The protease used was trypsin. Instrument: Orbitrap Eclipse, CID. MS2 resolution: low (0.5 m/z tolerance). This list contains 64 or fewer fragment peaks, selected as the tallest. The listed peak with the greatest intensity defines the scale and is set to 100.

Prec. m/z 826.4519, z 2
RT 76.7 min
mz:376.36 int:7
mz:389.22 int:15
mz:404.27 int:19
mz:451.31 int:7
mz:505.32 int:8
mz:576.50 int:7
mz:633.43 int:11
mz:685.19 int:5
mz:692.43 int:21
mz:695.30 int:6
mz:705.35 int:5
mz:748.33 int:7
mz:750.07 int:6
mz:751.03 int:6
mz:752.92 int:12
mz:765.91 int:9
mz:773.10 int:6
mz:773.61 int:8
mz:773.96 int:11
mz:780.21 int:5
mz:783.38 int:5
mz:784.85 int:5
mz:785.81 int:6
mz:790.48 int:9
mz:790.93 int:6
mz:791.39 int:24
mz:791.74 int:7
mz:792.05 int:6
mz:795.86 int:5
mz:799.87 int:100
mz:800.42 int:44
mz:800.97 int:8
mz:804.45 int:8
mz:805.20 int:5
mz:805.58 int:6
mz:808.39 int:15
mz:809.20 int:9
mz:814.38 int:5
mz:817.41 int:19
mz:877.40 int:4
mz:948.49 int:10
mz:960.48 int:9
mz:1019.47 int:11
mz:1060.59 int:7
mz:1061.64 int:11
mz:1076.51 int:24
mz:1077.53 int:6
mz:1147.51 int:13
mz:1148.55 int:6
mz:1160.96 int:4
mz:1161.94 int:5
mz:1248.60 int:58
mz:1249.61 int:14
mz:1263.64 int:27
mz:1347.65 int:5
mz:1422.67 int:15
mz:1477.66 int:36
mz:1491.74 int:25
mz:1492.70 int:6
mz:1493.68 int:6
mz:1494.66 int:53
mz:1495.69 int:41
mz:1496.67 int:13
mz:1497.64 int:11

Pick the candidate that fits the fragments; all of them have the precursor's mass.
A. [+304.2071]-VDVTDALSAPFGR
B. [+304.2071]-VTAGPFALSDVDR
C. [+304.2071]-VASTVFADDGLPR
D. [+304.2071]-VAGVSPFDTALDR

B - [+304.2071]-VTAGPFALSDVDR. Matching b and y ions: 3 for A, 14 for B, 3 for C and 5 for D.

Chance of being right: 0.99
Interpreted peaks: 1248.60 = y12, 1477.66 = b12, 1263.64 = b10, 1076.51 = y10, 404.27 = b1, 817.41 = precursor-H2O²⁺, 389.22 = y3, 1249.61 = y12 iso1, 1147.51 = y11, 1061.64 = b8, 1019.47 = y9, 633.43 = b4, 948.49 = b7, 505.32 = b2, 376.36 = a1, 1077.53 = y10 iso1, 877.40 = b6